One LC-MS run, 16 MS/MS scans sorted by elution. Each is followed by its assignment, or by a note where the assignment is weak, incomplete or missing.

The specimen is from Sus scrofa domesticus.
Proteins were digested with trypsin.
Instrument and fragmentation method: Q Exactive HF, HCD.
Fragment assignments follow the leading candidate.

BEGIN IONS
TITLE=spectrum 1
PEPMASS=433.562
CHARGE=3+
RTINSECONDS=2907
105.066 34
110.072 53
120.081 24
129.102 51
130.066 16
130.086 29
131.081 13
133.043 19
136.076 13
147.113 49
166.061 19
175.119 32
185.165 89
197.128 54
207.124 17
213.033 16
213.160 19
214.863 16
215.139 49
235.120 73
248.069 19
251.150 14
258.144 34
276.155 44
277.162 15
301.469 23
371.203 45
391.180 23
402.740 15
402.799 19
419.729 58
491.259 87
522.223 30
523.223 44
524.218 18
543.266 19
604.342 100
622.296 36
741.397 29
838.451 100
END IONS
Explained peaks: y1 +R (175.119) | y5 (491.259) | y6 +L (604.342) | y7 +H (741.397) | y7 2+ (371.203) | y8 +P (838.451) | y8 2+ (419.729) | y10 2+ +SC(+57.02) (543.266) | b2 +VI (213.160) | a2 (185.165) | int. PH-CO (207.124) | int. PH (235.120) | int. SC(+57.02) (248.069) | int. HL (251.150) | immonium H (110.072) | immonium C(cam) (133.043)
ID: VISC(+57.02)PHLGASTR selected as M+1
Estimated confidence: 99%
PTMs: carbamidomethylation on C4; Explained intensity: 53%

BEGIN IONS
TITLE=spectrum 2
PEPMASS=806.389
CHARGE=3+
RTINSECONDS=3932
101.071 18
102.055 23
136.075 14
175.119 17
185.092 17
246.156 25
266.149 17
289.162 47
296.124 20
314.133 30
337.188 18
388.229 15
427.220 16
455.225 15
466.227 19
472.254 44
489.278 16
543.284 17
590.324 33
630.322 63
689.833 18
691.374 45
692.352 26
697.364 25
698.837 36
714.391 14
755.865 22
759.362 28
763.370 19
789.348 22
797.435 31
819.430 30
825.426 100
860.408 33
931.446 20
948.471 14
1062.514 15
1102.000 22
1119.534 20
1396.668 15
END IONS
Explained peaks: y1 +R (175.119) | y3 +GG (289.162) | y4 +V (388.229) | y5 +T (489.278) | y6 +T (590.324) | y7 +T (691.374) | y8 +Q (819.430) | y9 +E (948.471) | y10 +N (1062.514) | y11 +G (1119.534) | b5 (697.364) | b6 +Q (825.426) | y5-NH3 (472.254) | y7-H2O 2+ (337.188) | y9-NH3 (931.446) | y9-NH3 2+ (466.227) | int. PS (185.092) | immonium Q (101.071) | immonium E (102.055) | immonium Y (136.075)
ID: YRITYQPSTGEGNEQTTTVGGR selected as M+2
Estimated confidence: 99%
PTMs: none; Explained intensity: 53%

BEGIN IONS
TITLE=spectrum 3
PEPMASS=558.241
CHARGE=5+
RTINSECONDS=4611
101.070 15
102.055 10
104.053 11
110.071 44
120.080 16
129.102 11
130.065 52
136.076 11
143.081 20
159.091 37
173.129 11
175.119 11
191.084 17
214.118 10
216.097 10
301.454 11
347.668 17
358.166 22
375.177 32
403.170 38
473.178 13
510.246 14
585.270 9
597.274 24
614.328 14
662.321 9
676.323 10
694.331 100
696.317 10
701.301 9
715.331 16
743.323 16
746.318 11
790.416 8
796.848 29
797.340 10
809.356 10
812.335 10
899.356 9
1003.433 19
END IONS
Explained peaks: y1 +R (175.119) | y4 +GMF (510.246) | y5 +S (597.274) | y6 +P (694.331) | y6 2+ (347.668) | y7 +D (809.356) | y9 +GH (1003.433) | y13 2+ (746.318) | y14 2+ +T (796.848) | y6-H2O (676.323) | b4-H2O (403.170) | b7-H2O (743.323) | a1 (102.055) | int. SQ (216.097) | int. YGHD (473.178) | immonium Q (101.070) | immonium M (104.053) | immonium H (110.071) | immonium F (120.080) | immonium Y (136.076) | immonium W (159.091)
ID: EGPHPGWSQSMTTSHYGHDPSGMFR selected as M+1
Estimated confidence: 80%
Lower-ranked matches: EGPHPGWSQ(+0.98)SMTTSHYGHDPSGMFR [10%]
A deamidated peptide is hard to tell from a heavier isotope of the unmodified one.

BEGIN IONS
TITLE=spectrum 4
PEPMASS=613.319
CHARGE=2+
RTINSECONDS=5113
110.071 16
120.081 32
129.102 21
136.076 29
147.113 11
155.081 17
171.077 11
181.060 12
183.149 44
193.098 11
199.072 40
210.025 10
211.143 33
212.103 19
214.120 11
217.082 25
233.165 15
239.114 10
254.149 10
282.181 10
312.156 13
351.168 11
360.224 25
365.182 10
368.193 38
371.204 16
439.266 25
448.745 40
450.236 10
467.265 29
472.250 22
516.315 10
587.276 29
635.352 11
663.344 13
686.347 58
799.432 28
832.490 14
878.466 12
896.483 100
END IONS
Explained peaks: y1 +K (147.113) | y3 +HS (371.204) | y4 +T (472.250) | y5 +D (587.276) | y6 +V (686.347) | y7 +L (799.432) | y8 +P (896.483) | y8 2+ (448.745) | b2 +ES (217.082) | y1-H2O (129.102) | y8-H2O (878.466) | b2-H2O (199.072) | b3-H2O (312.156) | int. LP-CO (183.149) | int. LP (211.143) | int. TH (239.114) | int. PLVDTH (663.344) | immonium H (110.071)
ID: ESLPLVDTHSK
Estimated confidence: 90%
PTMs: none; Explained intensity: 59%

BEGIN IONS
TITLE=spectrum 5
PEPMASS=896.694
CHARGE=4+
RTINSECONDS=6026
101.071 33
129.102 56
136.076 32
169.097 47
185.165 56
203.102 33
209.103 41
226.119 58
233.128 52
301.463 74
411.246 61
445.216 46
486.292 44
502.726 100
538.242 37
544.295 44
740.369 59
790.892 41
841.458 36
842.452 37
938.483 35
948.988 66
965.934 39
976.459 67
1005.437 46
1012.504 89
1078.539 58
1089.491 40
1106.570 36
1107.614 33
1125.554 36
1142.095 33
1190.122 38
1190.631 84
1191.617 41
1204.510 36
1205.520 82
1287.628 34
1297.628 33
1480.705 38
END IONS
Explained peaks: y16 2+ (841.458) | y23 2+ (1190.122) | y32 3+ (1125.554) | b2 +AH (209.103) | b5 +VHV (544.295) | b8 2+ +SEE (445.216) | b9 2+ +D (502.726) | b10 2+ +A (538.242) | b11 +E (1204.510) | y1-H2O (129.102) | int. PAG (226.119) | y23 2+ 13C (1190.631) | b11 13C (1205.520)
ID: AHVHVSEEDAEPAGMLQ(+0.98)VLGPKPTLPEGTEDTVK selected as M+1
Estimated confidence: 55%
Lower-ranked matches: AHVHVSEEDAEPAGMLQVLGPKPTLPEGTEDTVK selected as M+2 [5%]; something unlisted [40%]
A deamidated peptide is hard to tell from a heavier isotope of the unmodified one.

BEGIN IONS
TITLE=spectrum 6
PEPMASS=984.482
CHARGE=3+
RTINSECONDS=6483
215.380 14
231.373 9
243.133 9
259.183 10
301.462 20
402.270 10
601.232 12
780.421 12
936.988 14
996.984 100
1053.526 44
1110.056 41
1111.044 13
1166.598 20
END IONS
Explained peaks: y18 2+ (996.984) | y19 2+ +L (1053.526) | y20 2+ +L (1110.056) | y21 2+ +L (1166.598) | b2 +LE (243.133) | b5-H2O (601.232)
ID: LEN(+0.98)NM(+15.99)LLLPSVRPQDAGTYVC(+57.02)TATNR selected as M+1
Estimated confidence: 30%
Lower-ranked matches: LENN(+0.98)M(+15.99)LLLPSVRPQDAGTYVC(+57.02)TATNR selected as M+1 [25%]; LENNM(+15.99)LLLPSVRPQDAGTYVC(+57.02)TATNR selected as M+2 [5%]; something unlisted [40%]
A deamidated peptide is hard to tell from a heavier isotope of the unmodified one.

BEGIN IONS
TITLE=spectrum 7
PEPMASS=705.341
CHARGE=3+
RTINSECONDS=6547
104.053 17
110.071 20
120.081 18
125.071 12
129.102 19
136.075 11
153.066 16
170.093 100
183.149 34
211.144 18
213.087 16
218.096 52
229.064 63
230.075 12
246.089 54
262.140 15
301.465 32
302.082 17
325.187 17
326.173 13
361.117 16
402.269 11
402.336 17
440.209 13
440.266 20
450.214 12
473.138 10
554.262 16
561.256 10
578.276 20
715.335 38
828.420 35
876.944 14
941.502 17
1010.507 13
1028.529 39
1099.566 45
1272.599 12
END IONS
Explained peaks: y2 +DK (262.140) | y4 +ST (450.214) | y5 +Q (578.276) | y6 +H (715.335) | y7 +L (828.420) | y8 +L (941.502) | y9 +S (1028.529) | y10 +A (1099.566) | b2 +NM (246.089) | b3 +D (361.117) | y1-H2O (129.102) | y5-NH3 (561.256) | y9-H2O (1010.507) | b2-NH3 (229.064) | a2 (218.096) | int. PL-CO (183.149) | int. PL (211.144) | int. DP (213.087) | int. ND (230.075) | int. PLN (325.187) | int. DPL (326.173) | immonium M (104.053) | immonium H (110.071)
ID: NMDPLNDNVASLLHQSTDK selected as M+2
Estimated confidence: 85%
Lower-ranked matches: NMDPLN(+0.98)DNVASLLHQSTDK selected as M+1 [5%]; NMDPLNDN(+0.98)VASLLHQSTDK selected as M+1 [5%]
A deamidated peptide is hard to tell from a heavier isotope of the unmodified one.
PTMs: none; Explained intensity: 65%

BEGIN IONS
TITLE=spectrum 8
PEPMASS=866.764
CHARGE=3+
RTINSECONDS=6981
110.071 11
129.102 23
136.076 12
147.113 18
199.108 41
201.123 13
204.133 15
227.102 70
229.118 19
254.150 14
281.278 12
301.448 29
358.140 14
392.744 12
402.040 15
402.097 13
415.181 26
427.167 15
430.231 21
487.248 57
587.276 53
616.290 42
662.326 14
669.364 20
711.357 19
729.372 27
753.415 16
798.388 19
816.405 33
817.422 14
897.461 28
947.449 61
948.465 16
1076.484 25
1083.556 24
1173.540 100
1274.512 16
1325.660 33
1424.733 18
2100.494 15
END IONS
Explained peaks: y1 +K (147.113) | y2 +G (204.133) | y4 +PE (430.231) | y5 +G (487.248) | y6 +E (616.290) | y7 +I (729.372) | y8 +S (816.405) | y9 +M (947.449) | y10 +E (1076.484) | y11 +P (1173.540) | y11 2+ (587.276) | b4 (415.181) | b9 (897.461) | b13 (1325.660) | b14 +V (1424.733) | y1-H2O (129.102) | y7-H2O (711.357) | y8-H2O (798.388) | int. PE-CO (199.108) | int. IS (201.123) | int. PE (227.102) | int. DI (229.118) | int. PEM (358.140)
ID: ADIDISGPKADIEVPEMSIEGPEGK selected as M+1
Estimated confidence: 99%
PTMs: none; Explained intensity: 74%

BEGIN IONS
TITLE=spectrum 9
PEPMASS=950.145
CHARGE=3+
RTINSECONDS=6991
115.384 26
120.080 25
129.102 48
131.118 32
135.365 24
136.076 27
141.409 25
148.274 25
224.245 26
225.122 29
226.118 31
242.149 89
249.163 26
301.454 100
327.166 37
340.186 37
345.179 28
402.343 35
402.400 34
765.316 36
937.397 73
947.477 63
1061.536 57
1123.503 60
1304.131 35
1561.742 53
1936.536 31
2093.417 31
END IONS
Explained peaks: y6 (765.316) | y8 +TA (937.397) | y10 +SV (1123.503) | y14 (1561.742) | b2 +LQ (242.149) | b2-NH3 (225.122) | int. PEI (340.186) | immonium F (120.080)
ID: LQFGEQVENIKPEIVSVTAAC(+57.02)EETR selected as M+1
Estimated confidence: 50%
Lower-ranked matches: LQFGEQVEN(+0.98)IKPEIVSVTAAC(+57.02)EETR [10%]; something unlisted [40%]
A deamidated peptide is hard to tell from a heavier isotope of the unmodified one.

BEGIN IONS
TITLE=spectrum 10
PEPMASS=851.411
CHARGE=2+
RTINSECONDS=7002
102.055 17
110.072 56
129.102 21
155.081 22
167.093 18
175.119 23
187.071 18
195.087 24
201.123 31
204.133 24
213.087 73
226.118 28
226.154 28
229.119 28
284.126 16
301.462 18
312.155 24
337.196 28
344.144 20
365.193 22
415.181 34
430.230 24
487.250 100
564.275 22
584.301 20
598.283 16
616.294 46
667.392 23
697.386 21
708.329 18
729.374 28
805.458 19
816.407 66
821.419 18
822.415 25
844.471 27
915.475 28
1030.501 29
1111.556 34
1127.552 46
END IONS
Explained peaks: y2 +GK (204.133) | y4 +PE (430.230) | y5 +G (487.250) | y6 +E (616.294) | y7 +I (729.374) | y8 +S (816.407) | b2 +AD (187.071) | y1-H2O (129.102) | y6-H2O (598.283) | int. EGP (284.126) | immonium E (102.055)
ID: ADIEVPEMSIEGPEGK selected as M+1
Estimated confidence: 90%
PTMs: none; Explained intensity: 32%

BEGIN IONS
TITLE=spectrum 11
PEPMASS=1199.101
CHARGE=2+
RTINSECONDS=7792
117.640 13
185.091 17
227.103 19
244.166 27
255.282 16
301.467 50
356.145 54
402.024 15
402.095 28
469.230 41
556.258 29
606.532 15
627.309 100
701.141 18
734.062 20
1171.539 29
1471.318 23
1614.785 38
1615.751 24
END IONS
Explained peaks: y2 +PK (244.166) | y6 (627.309) | y12 (1171.539) | y16 (1614.785) | int. PEE (356.145) | int. PEEL (469.230)
ID: LISPEELPAQFGGTLTDPDGNPK selected as M+1
Estimated confidence: 60%
Lower-ranked matches: something unlisted [40%]

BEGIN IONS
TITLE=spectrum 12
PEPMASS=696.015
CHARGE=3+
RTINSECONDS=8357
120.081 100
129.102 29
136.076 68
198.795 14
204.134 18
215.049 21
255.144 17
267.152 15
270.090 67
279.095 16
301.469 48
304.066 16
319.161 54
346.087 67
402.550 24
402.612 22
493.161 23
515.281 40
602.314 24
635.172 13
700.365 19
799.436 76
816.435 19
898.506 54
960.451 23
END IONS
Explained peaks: y2 +GK (204.134) | y3 +N(+0.98) (319.161) | y5 +PV (515.281) | y6 +S (602.314) | y8 +TL (816.435) | y1-H2O (129.102) | immonium F (120.081) | immonium Y (136.076)
ID: DKPVYDELFYTLSPVN(+0.98)GK
Estimated confidence: 90%
PTMs: deamidation on N16; Explained intensity: 40%

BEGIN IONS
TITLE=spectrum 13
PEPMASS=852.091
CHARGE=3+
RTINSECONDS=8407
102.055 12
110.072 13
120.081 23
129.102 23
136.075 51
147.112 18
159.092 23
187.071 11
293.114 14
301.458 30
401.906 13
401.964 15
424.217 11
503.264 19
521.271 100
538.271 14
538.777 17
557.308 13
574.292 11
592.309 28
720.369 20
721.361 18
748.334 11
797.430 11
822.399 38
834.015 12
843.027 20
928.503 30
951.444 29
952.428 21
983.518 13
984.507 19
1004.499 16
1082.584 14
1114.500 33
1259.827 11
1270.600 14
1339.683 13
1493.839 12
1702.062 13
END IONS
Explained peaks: y1 +K (147.112) | y4 +GGY (424.217) | y5 +P (521.271) | y6 +A (592.309) | y7 +E (721.361) | y8 +T (822.399) | y9 +E (951.444) | y10 +Y (1114.500) | y12 +GV (1270.600) | b4 (557.308) | b8 (983.518) | b9 +V (1082.584) | b12 +AEG (1339.683) | y1-H2O (129.102) | int. EG (187.071) | int. YE (293.114) | immonium E (102.055) | immonium Y (136.075) | immonium W (159.092)
ID: KLEWPLSEVAEGVYETEAPGGYK selected as M+2
Estimated confidence: 99%
PTMs: none; Explained intensity: 58%

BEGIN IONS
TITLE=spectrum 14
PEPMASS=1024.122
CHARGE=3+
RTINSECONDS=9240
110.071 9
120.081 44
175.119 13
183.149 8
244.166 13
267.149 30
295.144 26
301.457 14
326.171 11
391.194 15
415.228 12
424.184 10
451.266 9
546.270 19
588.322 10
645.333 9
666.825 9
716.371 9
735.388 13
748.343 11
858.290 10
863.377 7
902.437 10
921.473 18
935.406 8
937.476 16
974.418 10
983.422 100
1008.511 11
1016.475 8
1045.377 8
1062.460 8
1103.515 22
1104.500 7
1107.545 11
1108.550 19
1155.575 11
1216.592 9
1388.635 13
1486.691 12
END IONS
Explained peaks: y3 +SRE (391.194) | y6 +IED (748.343) | y7 +D (863.377) | y9 +QA (1062.460) | y13 (1486.691) | immonium F (120.081)
ID: TNTNVNC(+57.02)PIEC(+57.02)FMPLDVQADIEDSRE selected as M+3
Estimated confidence: 55%
Lower-ranked matches: something unlisted [45%]

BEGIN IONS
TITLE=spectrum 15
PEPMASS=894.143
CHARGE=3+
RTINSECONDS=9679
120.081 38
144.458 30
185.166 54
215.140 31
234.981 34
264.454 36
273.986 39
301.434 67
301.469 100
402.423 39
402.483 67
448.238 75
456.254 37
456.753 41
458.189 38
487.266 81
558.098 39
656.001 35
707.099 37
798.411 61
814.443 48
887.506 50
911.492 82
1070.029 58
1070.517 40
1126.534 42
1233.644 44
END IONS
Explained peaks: y4 (487.266) | y7 +PVD (798.411) | y8 2+ +P (448.238) | y18 2+ (1070.029) | y21 2+ +TLL (1233.644) | a2 (185.166)
ID: LVTLLNTLDRWIDETPPVDQPSR selected as M+2
Estimated confidence: 60%
Lower-ranked matches: something unlisted [40%]

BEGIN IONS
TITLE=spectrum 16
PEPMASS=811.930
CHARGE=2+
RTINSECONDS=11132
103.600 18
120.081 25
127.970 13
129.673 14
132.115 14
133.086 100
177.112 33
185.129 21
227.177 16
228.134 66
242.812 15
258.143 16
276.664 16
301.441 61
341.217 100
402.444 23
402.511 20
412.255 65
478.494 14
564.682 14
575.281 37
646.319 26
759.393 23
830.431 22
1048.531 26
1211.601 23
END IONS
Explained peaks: y5 (575.281) | y6 +A (646.319) | y7 +L (759.393) | y8 +A (830.431) | y10 +AF (1048.531) | y11 +Y (1211.601) | b2 +(+43.01)-AL (228.134) | b3 +L (341.217) | b4 +A (412.255) | y2-H2O (258.143) | int. LA (185.129) | int. LL (227.177) | immonium F (120.081)
ID: (+43.01)-ALLAYAFALAGNQEK
Estimated confidence: 85%
Lower-ranked matches: something unlisted [15%]
PTMs: carbamylation on the N-terminus; Explained intensity: 57%